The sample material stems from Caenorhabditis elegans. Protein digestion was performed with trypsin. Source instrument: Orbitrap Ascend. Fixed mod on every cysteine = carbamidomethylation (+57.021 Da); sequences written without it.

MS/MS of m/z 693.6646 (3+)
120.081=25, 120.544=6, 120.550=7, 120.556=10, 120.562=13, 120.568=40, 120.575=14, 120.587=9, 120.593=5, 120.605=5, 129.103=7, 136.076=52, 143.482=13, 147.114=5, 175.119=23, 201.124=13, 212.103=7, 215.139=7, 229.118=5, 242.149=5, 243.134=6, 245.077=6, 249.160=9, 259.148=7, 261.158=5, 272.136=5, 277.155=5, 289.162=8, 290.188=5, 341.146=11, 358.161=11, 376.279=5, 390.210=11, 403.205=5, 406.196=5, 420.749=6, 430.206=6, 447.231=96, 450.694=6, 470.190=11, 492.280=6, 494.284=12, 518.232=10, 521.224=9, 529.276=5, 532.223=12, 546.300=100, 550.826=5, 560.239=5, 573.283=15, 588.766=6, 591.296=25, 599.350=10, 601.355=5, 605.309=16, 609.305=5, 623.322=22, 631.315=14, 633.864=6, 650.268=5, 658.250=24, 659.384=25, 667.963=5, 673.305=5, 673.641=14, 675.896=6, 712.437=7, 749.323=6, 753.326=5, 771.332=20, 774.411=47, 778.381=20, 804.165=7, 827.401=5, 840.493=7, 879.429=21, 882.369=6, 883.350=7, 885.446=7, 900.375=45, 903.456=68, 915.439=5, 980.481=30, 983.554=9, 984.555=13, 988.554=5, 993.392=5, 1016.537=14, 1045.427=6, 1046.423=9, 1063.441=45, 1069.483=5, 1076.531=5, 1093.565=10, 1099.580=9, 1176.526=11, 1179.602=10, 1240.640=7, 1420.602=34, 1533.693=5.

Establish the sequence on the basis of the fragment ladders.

Precursor neutral mass is 2077.972 Da (m/z 693.6646, charge state 3+).

From the C-terminus, the y series, with water plus one proton (19.018) as its origin:
y1 175.119: +156.101 = R
y2 289.162: +114.043 = N
y3 390.210: +101.048 = T
y4 447.231: +57.021 = G
y5 546.300: +99.069 = V
y6 659.384: +113.084 = L/I
y7 774.411: +115.027 = D
y8 903.456: +129.045 = E
y9 1016.537: +113.081 = L/I
y10 1179.602: +163.065 = Y
From the final y ion to the whole peptide (MH+): 899.38 = a gap of unknown composition

With a proton (1.007) as the starting point, the b ladder from the N-terminus reads:
b2 212.103: +211.096 = possibly N + P
b3 341.146: +129.043 = E
b4 470.190: +129.044 = E
b6 658.250: +188.060 = possibly G + M, or S + T
b7 771.332: +113.082 = L/I
b8 900.375: +129.043 = E
b9 1063.441: +163.066 = Y
b10 1176.526: +113.085 = L/I
b12 1420.602: +244.076 = possibly D + E, or M(+15.99) + P

These steps get as far as [211.096]EE[188.060]LEYLEDLVGTNR, leaving the gaps open. L stands for leucine or isoleucine, which have the same mass.

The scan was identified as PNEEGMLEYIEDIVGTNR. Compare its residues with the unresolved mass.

211.096 Da is PN, whose residues add up to 211.096.
188.060 Da is GM, whose residues add up to 188.062.
Calculated mass 2077.963 Da; observed 2077.972 Da.

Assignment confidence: confident
Fragment ions: {"136.076": "imm(Y)", "175.119": "y1", "201.124": "internal DI-CO", "212.103": "b2", "215.139": "internal LE-CO", "229.118": "internal DI", "243.134": "internal LE", "245.077": "internal ED", "249.160": "internal YI-CO", "272.136": "y2-NH3", "277.155": "internal YI", "289.162": "y2", "341.146": "b3", "358.161": "internal IED", "390.210": "y3", "406.196": "internal LEY", "430.206": "y4-NH3", "447.231": "y4", "470.190": "b4", "521.224": "internal YIED", "529.276": "y5-NH3", "546.300": "y5", "658.250": "b6", "659.384": "y6", "753.326": "b7-H2O", "771.332": "b7", "774.411": "y7", "882.369": "b8-H2O", "883.350": "b8-NH3", "885.446": "y8-H2O", "900.375": "b8", "903.456": "y8", "1016.537": "y9", "1045.427": "b9-H2O", "1046.423": "b9-NH3", "1063.441": "b9", "1176.526": "b10", "1179.602": "y10", "1420.602": "b12"}